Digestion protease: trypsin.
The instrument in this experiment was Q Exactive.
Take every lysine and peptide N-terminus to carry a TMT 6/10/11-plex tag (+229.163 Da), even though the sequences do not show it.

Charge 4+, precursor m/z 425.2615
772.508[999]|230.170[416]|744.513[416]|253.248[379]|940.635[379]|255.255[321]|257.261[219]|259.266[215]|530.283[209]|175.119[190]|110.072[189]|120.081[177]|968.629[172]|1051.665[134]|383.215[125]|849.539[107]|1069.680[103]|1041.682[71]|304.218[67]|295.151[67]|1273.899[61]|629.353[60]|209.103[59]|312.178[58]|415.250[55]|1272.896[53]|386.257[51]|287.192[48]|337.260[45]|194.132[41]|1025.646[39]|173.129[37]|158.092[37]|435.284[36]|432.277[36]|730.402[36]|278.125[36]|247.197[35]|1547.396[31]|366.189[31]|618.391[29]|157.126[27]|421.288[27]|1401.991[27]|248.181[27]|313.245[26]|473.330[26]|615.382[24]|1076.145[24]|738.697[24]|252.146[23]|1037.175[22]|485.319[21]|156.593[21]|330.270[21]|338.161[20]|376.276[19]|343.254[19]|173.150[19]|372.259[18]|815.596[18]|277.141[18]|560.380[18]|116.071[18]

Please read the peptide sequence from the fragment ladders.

The precursor ion at m/z 425.2615 carries charge 4+, so its neutral mass is 1697.017 Da.

y-ion ladder, read starting at the C-terminus, from H2O plus a proton (19.018):
y1 175.119: +156.101 = R
y2 312.178: +137.059 = H
y3 383.215: +71.037 = A
y4 530.283: +147.068 = F
y5 629.353: +99.070 = V
y6 730.402: +101.049 = T
Delta mass, final y ion to intact peptide (MH+): 967.62 = a gap of unknown composition

b ladder, read from the N-terminal end, beginning with a proton (1.007):
b1 287.192: +286.185 = G with the terminal +229.16
b2 415.250: +128.058 = Q
b3 772.508: +357.258 = K(+229.16)
b5 968.629: +196.121 = maybe P + V; order not shown
b6 1069.680: +101.051 = T

These singly charged ions give only part of the sequence: GQK<gap 196.121>TVFAHR.

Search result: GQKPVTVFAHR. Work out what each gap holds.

PV accounts for the 196.121 gap (calc. 196.121).
The peptide's calculated mass is 1697.014 Da.

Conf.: 0.99
Fragment annotation:
* 110.072 = imm(H)
* 120.081 = imm(F)
* 156.593 = y2++
* 158.092 = y1-NH3
* 175.119 = y1
* 209.103 = internal-AH
* 230.170 = cleaved tag
* 287.192 = b1
* 295.151 = y2-NH3
* 312.178 = y2
* 366.189 = y3-NH3
* 383.215 = y3
* 415.250 = b2
* 435.284 = b4++
* 530.283 = y4
* 629.353 = y5
* 730.402 = y6
* 744.513 = a3
* 772.508 = b3
* 940.635 = a5
* 968.629 = b5
* 1041.682 = a6
* 1051.665 = b6-H2O
* 1069.680 = b6